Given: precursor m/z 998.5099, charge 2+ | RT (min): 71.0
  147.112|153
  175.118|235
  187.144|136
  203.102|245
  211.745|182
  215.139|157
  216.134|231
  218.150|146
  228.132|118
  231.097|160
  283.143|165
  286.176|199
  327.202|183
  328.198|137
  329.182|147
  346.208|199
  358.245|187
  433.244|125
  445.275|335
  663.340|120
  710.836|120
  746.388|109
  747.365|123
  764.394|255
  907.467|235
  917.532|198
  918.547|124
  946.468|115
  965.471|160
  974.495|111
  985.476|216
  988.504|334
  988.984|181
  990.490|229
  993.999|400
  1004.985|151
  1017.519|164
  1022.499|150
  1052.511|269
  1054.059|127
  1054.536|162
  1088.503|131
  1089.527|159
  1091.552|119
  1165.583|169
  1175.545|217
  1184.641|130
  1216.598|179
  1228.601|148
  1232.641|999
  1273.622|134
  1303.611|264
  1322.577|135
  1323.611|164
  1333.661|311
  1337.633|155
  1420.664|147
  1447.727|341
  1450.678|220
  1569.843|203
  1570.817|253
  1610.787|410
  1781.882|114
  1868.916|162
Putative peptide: SKGIYNTPLDMMSIVQAK [probable]
PTMs: none; Molecular formula: C87H146N22O27S2; Error: -5.8 ppm; Bond coverage: 11 of 17; Source protein: Nebulin (Neb, A0A571BF58); Precursor neutral mass: 1995.005 Da; Residues whose order the peaks leave open: S1-K2, G3-I4, P8-L9, M11-I14
Interpreted peaks: y11 at 1232.641; y14 at 1610.787; y13 at 1447.727; y4 at 445.275; b7 at 764.394; y8 at 907.467; b2 at 216.134; y3 at 346.208; y1 at 147.112; y9 at 1022.499; y3-NH3 at 329.182; b13-H2O at 1420.664; y2 at 218.150; y3-H2O at 328.198; b7-NH3 at 747.365; b6 at 663.340; b13-H2O^2+ at 710.836; b7-H2O at 746.388

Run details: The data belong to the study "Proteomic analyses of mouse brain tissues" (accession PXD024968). Species: Mus musculus. Proteins were cut into peptides with trypsin. Instrument: Q Exactive HF (fragmentation by HCD).